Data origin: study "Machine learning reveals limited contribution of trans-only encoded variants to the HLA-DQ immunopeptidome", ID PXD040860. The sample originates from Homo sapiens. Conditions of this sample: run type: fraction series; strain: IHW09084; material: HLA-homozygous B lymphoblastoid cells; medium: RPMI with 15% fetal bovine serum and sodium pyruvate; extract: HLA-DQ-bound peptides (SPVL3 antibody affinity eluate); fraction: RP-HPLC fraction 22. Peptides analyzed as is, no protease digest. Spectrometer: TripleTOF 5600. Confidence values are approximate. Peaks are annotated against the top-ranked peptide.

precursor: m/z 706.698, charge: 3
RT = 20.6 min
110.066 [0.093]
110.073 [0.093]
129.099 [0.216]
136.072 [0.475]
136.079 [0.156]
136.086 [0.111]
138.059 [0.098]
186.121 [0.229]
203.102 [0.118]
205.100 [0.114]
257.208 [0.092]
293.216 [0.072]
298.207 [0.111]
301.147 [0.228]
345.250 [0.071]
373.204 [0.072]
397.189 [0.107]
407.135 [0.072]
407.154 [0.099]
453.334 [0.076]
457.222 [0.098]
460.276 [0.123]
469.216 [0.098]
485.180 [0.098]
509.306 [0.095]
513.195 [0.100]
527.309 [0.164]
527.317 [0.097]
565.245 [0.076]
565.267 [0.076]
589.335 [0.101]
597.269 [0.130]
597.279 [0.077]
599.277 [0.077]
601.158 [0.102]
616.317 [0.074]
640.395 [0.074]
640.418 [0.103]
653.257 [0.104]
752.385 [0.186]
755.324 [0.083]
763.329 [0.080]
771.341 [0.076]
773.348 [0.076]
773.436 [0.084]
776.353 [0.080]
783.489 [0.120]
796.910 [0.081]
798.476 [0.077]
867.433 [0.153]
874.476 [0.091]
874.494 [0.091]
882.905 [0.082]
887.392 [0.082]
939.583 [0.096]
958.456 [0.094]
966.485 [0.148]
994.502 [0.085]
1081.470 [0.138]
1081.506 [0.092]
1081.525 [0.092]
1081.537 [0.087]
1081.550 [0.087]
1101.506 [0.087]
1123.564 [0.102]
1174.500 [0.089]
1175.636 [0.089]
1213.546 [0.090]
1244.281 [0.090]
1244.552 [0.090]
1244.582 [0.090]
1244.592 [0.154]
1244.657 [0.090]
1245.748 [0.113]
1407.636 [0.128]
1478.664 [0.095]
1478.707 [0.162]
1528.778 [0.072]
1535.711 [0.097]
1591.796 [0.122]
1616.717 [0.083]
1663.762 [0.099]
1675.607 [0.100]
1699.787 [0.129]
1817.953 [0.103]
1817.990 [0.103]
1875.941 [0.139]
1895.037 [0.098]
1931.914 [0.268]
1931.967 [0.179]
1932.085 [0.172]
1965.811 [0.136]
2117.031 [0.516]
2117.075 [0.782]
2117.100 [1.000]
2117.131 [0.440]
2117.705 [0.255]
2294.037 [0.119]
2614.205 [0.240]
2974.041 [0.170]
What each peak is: 589.335 y5, 752.385 y6 +Y, 867.433 y7 +D, 966.485 y8 +V, 1081.525 y9 +D, 1244.582 y10 +Y, 1407.636 y11 +Y, 1478.664 y12 +A, 1817.953 y15 +LLI, 186.121 b2 +GK, 301.147 b3 +D, 527.317 b5 +LL, 640.395 b6 +I, 874.494 b8 +AY, 958.456 y16-NH3++, 509.306 b5-H2O
Sequence: GKDLLIAYYDVDYEKNAK, 90%
Calculated mass: 2117.0681 Da
Intensity explained: 15%
Backbone bonds with an ion: 11 of 17
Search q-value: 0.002
Protein match: Protein disulfide-isomerase A3 (PDIA3, P30101)
Position in protein: 257-274
Taxon: Homo sapiens
Order not fixed by the main ion series: G1-K2, E14-K18